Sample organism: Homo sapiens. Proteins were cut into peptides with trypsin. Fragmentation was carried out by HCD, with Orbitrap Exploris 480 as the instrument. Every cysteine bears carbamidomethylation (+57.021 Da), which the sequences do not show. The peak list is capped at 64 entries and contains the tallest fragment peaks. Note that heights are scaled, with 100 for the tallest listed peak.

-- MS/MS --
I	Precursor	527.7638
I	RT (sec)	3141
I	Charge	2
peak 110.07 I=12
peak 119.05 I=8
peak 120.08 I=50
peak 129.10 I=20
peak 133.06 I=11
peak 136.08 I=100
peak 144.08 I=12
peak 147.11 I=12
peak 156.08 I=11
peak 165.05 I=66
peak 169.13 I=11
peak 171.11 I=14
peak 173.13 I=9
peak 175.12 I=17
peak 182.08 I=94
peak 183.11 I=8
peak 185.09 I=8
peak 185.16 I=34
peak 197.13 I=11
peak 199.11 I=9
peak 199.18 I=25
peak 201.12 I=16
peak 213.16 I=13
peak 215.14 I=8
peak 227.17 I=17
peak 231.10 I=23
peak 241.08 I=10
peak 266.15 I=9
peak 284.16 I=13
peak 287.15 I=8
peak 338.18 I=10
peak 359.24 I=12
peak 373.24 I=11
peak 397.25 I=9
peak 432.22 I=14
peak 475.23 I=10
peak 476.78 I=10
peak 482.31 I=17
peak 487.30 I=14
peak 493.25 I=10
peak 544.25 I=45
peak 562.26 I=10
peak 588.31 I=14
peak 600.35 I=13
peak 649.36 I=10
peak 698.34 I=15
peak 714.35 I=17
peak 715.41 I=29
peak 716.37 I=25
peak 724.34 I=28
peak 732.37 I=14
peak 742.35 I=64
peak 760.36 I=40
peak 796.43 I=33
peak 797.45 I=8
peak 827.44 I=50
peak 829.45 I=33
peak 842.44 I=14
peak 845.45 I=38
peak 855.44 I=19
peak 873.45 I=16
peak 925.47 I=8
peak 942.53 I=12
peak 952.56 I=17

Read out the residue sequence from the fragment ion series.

The uncharged mass of the precursor at m/z 527.7638 (2+) is 1053.513 Da.

Beginning at water plus a proton (19.018), read the y ions from the C-terminus:
y1 182.08: +163.06 = Y
y(n) 649.36: +467.28 = a gap (residues unknown)
y(n) 796.43: +147.07 = F
y(n) 925.47: +129.04 = E
From the final y ion to the full peptide (MH+): 129.05 = E

b-ion series, N-terminus onward, starting at 1.007 (a proton):
b(n) 562.26: +561.25 = a gap (residues unknown)
b(n) 760.36: +198.10 = a gap (could be P + T, in either order)
b(n) 873.45: +113.09 = L/I
Going from the last b ion to the whole peptide (MH+ minus water): 163.06 = Y

Joining the ladders at b 562.26 and y 649.36: 156.09 = R

Combined: EEFR[198.10]LY. These steps give only the mass of each gap. L stands for leucine or isoleucine, which have the same mass.

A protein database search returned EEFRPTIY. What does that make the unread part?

198.10: PT, 198.100 by calculation
Whole peptide: calculated 1053.513 Da, measured 1053.513.

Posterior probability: 99%
Peak annotations: 182.08 y1, 649.36 y5, 796.43 y6, 925.47 y7, 562.26 b4, 760.36 b6, 873.45 b7, 241.08 b2-18, 544.25 b4-18, 742.35 b6-18, 855.44 b7-18, 231.10 a2, 732.37 a6, 845.45 a7, 120.08 imm. F, 136.08 imm. Y